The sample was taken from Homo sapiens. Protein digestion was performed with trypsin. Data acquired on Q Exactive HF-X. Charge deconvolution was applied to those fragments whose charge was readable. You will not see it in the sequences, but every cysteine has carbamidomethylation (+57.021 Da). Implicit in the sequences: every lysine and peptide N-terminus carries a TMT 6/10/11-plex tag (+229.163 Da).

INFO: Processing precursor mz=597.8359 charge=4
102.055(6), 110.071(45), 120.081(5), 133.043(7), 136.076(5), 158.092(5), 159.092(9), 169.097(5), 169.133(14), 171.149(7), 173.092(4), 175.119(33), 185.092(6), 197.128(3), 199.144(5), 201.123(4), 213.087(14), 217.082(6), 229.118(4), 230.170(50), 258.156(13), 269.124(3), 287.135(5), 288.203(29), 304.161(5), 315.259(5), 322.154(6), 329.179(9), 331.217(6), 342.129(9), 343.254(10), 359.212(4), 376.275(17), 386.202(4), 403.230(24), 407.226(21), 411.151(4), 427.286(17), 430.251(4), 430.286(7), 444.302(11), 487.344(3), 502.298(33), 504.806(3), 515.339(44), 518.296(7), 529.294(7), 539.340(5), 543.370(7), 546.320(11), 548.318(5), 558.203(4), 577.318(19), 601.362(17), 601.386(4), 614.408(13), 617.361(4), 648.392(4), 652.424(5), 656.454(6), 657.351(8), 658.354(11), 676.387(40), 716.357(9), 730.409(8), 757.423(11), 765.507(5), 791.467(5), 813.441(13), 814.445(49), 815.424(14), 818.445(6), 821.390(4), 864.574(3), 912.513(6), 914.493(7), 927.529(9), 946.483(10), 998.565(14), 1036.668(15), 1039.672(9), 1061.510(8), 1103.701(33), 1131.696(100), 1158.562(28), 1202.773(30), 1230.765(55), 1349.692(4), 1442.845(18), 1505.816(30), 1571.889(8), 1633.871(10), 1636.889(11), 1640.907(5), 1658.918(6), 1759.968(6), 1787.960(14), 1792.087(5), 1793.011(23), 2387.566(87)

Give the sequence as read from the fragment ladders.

The precursor sits at m/z 597.8359 with charge 4+, so the neutral mass is 2387.314 Da.

The y ions, taken from the C-terminus, build up from water plus a proton (19.018):
y1 175.119: +156.101 = R
y2 304.161: +129.042 = E
y3 403.230: +99.069 = V
y4 502.298: +99.068 = V
y5 601.362: +99.064 = V
y6 730.409: +129.047 = E
y8 946.483: +216.074 = maybe D + T, or E + S; order not shown
y9 1061.510: +115.027 = D
y10 1158.562: +97.052 = P
From the last y ion up to MH+: 1229.76 = a gap of unknown composition

b ions in order from the N-terminus, measured from a proton (1.007):
b1 343.254: +342.247 = L/I with the terminal +229.16
b2 444.302: +101.048 = T
b3 515.339: +71.037 = A
b4 614.408: +99.069 = V
b6 1131.696: +517.288 = maybe C(+57.02) + K(+229.16); order not shown
b7 1230.765: +99.069 = V
b9 1442.845: +212.080 = maybe D + P; order not shown
b10 1571.889: +129.044 = E
b11 1658.918: +87.029 = S
b12 1787.960: +129.042 = E

These steps get as far as LTAV<517.288>VPDESEVVVER, leaving the gaps open. Any L could be I.

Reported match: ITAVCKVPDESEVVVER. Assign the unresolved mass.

The gap of 517.288 is C[+57.0215]K[+229.1629], calculated 517.289.
Calculated mass 2387.314 Da; observed 2387.314 Da.

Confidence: 0.99
What each peak is: 102.055 E immonium, 133.043 C(cam) immonium, 158.092 y1-NH3, 175.119 y1, 230.170 cleaved tag, 287.135 y2-NH3, 304.161 y2, 315.259 a1, 342.129 int PDE, 343.254 b1, 386.202 y3-NH3, 403.230 y3, 444.302 b2, 487.344 a3, 502.298 y4, 515.339 b3, 558.203 int PDESE, 601.362 y5, 614.408 b4, 617.361 int VCK, 730.409 y6, 946.483 y8, 1061.510 y9, 1103.701 a6, 1131.696 b6, 1158.562 y10, 1202.773 a7, 1230.765 b7, 1442.845 b9, 1571.889 b10, 1640.907 b11-H2O, 1658.918 b11, 1759.968 a12, 1787.960 b12